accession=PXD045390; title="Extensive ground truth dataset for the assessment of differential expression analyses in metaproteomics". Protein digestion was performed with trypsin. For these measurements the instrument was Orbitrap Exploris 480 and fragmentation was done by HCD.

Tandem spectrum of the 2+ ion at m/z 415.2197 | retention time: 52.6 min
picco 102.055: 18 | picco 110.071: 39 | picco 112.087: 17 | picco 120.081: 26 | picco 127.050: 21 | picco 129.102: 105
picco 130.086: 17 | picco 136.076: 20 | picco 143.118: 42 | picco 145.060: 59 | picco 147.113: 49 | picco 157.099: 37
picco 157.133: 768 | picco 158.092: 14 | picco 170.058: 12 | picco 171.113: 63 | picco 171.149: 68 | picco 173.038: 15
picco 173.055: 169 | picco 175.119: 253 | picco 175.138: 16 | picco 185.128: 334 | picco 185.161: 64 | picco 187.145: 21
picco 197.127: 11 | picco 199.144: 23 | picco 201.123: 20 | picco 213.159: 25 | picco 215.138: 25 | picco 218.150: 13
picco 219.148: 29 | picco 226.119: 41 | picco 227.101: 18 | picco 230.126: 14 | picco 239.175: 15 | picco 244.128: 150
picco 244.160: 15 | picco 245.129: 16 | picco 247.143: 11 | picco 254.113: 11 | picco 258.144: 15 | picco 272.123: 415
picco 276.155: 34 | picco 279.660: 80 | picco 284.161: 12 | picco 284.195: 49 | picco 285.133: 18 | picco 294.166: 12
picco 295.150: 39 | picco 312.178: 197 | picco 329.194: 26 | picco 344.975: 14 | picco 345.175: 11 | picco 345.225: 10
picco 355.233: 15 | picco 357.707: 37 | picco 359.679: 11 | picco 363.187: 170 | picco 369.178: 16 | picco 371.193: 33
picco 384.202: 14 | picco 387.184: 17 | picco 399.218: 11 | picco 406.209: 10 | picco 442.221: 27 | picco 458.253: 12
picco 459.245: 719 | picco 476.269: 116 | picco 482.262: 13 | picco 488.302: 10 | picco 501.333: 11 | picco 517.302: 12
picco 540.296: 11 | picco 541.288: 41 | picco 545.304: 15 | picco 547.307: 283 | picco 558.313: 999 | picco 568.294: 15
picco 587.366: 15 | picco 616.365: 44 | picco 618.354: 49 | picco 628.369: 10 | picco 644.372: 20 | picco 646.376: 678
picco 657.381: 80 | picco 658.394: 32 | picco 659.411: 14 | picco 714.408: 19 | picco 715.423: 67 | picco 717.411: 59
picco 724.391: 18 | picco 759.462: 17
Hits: {"DGVVFHR": 0.99}
Elemental formula: C37H56N12O10 | Bond coverage: 6 of 6 | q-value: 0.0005 | Residues whose order the peaks leave open: none
Annotated peaks:
* 175.12 = y1+
* 312.18 = y2+
* 459.25 = y3+
* 558.31 = y4+
* 279.66 = y4++
* 657.38 = y5+
* 329.19 = y5++
* 714.41 = y6+
* 357.71 = y6++
* 173.06 = b2+
* 272.12 = b3+
* 371.19 = b4+
* 158.09 = y1-NH3+
* 294.17 = y2-H2O+
* 295.15 = y2-NH3+
* 442.22 = y3-NH3+
* 541.29 = y4-NH3+
* 254.11 = b3-H2O+
* 145.06 = a2+
* 244.13 = a3+
* 406.21 = precursor-H2O++
* 129.10 = int. GV-CO
* 157.10 = int. GV
* 171.15 = int. VV-CO
* 199.14 = int. VV
* 219.15 = int. VF-CO
* 247.14 = int. VF
* 285.13 = int. FH
* 384.20 = int. VFH
* 110.07 = imm(H)
* 112.09 = imm(R-NH3)
* 120.08 = imm(F)